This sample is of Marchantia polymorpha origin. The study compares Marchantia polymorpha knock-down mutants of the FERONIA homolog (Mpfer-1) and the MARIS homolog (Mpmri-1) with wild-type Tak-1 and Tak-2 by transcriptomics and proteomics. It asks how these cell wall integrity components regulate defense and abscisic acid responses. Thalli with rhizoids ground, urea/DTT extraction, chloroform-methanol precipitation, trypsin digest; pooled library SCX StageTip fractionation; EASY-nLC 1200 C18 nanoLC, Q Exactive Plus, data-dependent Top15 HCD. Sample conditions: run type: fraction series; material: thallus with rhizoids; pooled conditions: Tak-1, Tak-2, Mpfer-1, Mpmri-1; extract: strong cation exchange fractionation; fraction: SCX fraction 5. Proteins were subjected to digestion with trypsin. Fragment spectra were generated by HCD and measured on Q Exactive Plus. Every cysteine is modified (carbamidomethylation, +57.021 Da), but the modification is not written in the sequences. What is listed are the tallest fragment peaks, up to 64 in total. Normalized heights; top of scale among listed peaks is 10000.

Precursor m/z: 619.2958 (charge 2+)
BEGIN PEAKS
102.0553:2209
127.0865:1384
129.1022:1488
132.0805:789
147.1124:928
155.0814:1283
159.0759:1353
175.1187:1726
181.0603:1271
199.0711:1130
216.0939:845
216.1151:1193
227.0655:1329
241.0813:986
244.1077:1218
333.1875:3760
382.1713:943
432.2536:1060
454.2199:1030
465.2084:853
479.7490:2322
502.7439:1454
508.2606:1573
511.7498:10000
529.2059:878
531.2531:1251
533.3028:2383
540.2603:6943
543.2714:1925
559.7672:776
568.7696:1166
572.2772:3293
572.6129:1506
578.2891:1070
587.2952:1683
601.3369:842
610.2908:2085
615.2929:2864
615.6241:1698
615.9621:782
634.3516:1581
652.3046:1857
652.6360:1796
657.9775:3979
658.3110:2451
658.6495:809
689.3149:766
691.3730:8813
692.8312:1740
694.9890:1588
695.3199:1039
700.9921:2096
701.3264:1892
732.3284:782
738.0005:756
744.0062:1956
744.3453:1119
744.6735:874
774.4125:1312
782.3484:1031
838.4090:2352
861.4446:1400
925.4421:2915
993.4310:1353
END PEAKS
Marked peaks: 175.1187 [y1 +R], 333.1875 [y3 +GT], 432.2536 [y4 +V], 533.3028 [y5 +T], 634.3516 [y6 +T], 691.3730 [y7 +G], 838.4090 [y8 +M[Oxidation]], 925.4421 [y9 +S], 511.7498 [y10^2+ +P], 540.2603 [y11^2+ +G], 568.7696 [y12^2+ +G], 159.0759 [b2 +TG], 774.4125 [y8-CH4SO], 861.4446 [y9-CH4SO], 454.2199 [y9-H2O^2+], 479.7490 [y10-CH4SO^2+], 502.7439 [y10-H2O^2+], 508.2606 [y11-CH4SO^2+], 531.2531 [y11-H2O^2+], 559.7672 [y12-H2O^2+], 382.1713 [b5-H2O], 529.2059 [b6-H2O], 587.2952 [prec-CH4SO^2+], 610.2908 [prec-H2O^2+], 127.0865 [internal GP-CO], 155.0814 [internal GP]
Leading candidate: TGGPSM[Oxidation]GTTVGTR (99%)
Chemical formula: C48H84N16O20S
Theoretical neutral mass: 1236.5769 Da
Precursor mass error: +0.2 ppm
Explained intensity: 53%
Organism: Marchantia polymorpha
Precursor neutral mass: 1236.577 Da